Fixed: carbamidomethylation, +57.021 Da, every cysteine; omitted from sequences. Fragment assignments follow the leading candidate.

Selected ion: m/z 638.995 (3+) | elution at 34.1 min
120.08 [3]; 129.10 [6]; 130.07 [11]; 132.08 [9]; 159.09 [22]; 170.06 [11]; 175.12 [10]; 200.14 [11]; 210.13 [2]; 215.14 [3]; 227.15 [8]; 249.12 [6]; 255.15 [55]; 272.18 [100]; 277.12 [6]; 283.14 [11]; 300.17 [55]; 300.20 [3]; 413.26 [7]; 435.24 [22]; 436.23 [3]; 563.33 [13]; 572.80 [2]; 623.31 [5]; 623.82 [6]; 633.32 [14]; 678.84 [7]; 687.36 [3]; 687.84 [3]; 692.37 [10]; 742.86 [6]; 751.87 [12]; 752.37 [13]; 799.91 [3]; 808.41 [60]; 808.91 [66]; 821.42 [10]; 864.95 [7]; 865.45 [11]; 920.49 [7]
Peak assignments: 175.12 y1 +R; 435.24 y3 +PY; 563.33 y4 +K; 692.37 y5 +E; 821.42 y6 +E; 920.49 y7 +V; 572.80 y9²⁺ +SH; 623.31 y10²⁺ +T; 687.36 y11²⁺ +Q; 751.87 y12²⁺ +E; 808.41 y13²⁺ +L; 864.95 y14²⁺ +L; 300.17 b2 +WL; 413.26 b3 +L; 678.84 y11-NH3²⁺; 742.86 y12-H2O²⁺; 799.91 y13-NH3²⁺; 272.18 a2; 633.32 precursor-NH3³⁺; 159.09 immonium W; 623.82 y10²⁺ 13C; 752.37 y12²⁺ 13C; 808.91 y13²⁺ 13C; 865.45 y14²⁺ 13C
Best hit: WLLEQTSHVEEKPYR
Match probability: 0.99
Alternatives: none found
Mods: none | Monoisotopic mass: 1913.9636 Da | Share of listed intensity explained: 75% | From protein: Alpha/beta-tubulin-N-acetyltransferase 9 (NAT9, Q9BTE0) | Taxon: Homo sapiens | Neutral mass: 1913.963 Da

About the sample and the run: The specimen is from Homo sapiens. The peptide ions were fragmented by HCD.